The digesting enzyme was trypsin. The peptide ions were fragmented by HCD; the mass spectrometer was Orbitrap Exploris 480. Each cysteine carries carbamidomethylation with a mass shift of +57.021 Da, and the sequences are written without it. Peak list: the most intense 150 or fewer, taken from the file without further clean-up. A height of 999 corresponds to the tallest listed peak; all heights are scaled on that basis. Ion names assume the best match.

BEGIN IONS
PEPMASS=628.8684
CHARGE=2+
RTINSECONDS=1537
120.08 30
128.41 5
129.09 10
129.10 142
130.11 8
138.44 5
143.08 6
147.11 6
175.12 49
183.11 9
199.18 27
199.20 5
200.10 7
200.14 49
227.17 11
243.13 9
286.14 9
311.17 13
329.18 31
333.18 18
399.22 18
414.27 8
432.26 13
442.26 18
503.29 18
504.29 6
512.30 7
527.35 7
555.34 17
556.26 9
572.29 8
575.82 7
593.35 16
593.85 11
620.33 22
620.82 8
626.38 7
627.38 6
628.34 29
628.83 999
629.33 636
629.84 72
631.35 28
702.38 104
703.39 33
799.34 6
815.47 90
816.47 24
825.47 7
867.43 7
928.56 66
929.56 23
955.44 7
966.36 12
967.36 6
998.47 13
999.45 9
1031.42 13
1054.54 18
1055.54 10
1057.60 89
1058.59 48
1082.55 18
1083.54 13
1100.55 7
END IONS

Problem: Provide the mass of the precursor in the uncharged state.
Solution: Result 1255.722 Da; calc: (m/z − 1.00728) × 2.

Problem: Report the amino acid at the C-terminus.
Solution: It is arginine (R).

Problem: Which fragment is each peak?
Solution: 175.12 = y1, 333.18 = y3, 432.26 = y4, 503.29 = y5, 631.35 = y6, 702.38 = y7, 815.47 = y8, 928.56 = y9, 1057.60 = y10, 593.35 = y11²⁺, 200.14 = b2, 329.18 = b3, 442.26 = b4, 555.34 = b5, 626.38 = b6, 825.47 = b8, 183.11 = b2-NH3, 311.17 = b3-H2O, 414.27 = a4, 527.35 = a5, 199.18 = int LL-CO, 200.10 = int AQ, 227.17 = int LL, 243.13 = int EL, 593.85 = y11²⁺ M+1, 703.39 = y7 M+1, 816.47 = y8 M+1, 929.56 = y9 M+1

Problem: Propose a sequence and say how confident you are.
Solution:
1. AKELLAQAVGTR (confidence 99%)

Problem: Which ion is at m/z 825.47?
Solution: At m/z 825.47: b8, corresponding to the first 8 residues (AKELLAQA), charge 1+.

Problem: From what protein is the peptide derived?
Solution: Eukaryotic translation initiation factor 3 subunit C (eif-3.C, O02328), residues 600 to 611.

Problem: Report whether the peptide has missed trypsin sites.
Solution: missed=1; after K2.

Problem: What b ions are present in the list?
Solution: b2, b3, b4, b5, b6 and b8.